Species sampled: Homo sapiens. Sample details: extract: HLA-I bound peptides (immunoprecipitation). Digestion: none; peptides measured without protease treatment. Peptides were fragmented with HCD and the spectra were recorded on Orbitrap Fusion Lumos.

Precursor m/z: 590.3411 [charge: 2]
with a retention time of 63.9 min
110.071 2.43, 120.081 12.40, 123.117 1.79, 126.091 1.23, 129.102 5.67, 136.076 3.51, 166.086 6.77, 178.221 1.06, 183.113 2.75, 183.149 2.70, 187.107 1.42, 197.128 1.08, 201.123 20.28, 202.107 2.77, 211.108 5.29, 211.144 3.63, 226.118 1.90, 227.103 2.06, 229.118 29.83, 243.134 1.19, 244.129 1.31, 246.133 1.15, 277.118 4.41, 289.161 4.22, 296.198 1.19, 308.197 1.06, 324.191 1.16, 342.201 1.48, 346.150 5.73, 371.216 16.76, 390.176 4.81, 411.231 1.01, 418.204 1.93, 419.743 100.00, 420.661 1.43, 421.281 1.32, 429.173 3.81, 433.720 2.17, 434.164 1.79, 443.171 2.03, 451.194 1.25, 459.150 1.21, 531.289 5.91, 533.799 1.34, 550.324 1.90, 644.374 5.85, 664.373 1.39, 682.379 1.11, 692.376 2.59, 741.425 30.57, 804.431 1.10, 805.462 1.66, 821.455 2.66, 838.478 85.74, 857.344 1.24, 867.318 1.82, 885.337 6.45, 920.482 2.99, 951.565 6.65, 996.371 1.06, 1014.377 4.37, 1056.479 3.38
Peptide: EVIPPLIENR
Certainty: near certain
Precursor error: +1.5 ppm
Matched intensity: 75%
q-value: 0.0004
Taxon: Homo sapiens
Measured neutral mass: 1178.668 Da
Annotated peaks:
internal-IP-CO: 183.149
a2: 201.123
b2-H2O: 211.108
internal-IP: 211.144
b2: 229.118
internal-IE: 243.134
y2: 289.161
internal-IPP: 308.197
b3-H2O: 324.191
b3: 342.201
y6 2+: 371.216
y7-NH3 2+: 411.231
y3: 418.204
y7 2+: 419.743
internal-IPPL: 421.281
y4: 531.289
internal-PPLIE: 550.324
y5: 644.374
y6: 741.425
y7-NH3: 821.455
y7: 838.478
y8: 951.565